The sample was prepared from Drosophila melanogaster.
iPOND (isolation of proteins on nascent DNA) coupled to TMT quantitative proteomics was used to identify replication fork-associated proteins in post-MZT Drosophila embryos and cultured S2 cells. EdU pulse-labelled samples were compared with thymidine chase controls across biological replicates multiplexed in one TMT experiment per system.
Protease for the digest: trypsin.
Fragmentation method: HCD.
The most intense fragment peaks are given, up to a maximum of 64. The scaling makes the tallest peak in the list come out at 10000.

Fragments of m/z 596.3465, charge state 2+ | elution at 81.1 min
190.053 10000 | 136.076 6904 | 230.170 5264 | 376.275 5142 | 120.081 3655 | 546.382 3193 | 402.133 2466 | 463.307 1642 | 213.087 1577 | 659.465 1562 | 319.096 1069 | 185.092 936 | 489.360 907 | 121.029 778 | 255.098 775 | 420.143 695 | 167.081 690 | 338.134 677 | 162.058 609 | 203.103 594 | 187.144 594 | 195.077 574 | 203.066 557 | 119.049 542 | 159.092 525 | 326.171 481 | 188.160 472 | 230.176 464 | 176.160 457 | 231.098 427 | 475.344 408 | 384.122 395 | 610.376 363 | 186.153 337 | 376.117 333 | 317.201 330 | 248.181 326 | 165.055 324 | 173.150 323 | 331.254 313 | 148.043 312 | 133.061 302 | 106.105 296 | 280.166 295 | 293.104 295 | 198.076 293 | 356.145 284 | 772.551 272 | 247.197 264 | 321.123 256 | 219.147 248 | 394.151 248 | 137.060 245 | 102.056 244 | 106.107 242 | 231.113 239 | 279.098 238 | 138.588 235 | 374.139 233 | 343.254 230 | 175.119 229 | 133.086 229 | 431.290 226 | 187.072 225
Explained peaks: {"y(1) +K[TMT6plex]": 376.28, "y(2) +I": 489.36, "y(3) +G": 546.38, "y(4) +L": 659.47, "y(5) +L": 772.55, "b(1) +[Acetyl]-M[Oxidation]": 190.05, "b(2) +E": 319.10, "b(3) +T": 420.14, "b(2)-CH4SO": 255.10, "b(3)-CH4SO": 356.15, "b(3)-H2O": 402.13, "a(1)": 162.06, "int ET-CO": 203.10, "int ET-H2O": 213.09, "int ET": 231.10, "imm(E)": 102.06, "cleaved tag": 230.17}
First choice: [Acetyl]-M[Oxidation]ETLLGIK[TMT6plex]
Est. probability: 95%
Alternative assignments: -
Intensity explained: 55%
Measured neutral mass: 1190.678 Da
Order taken from the database: none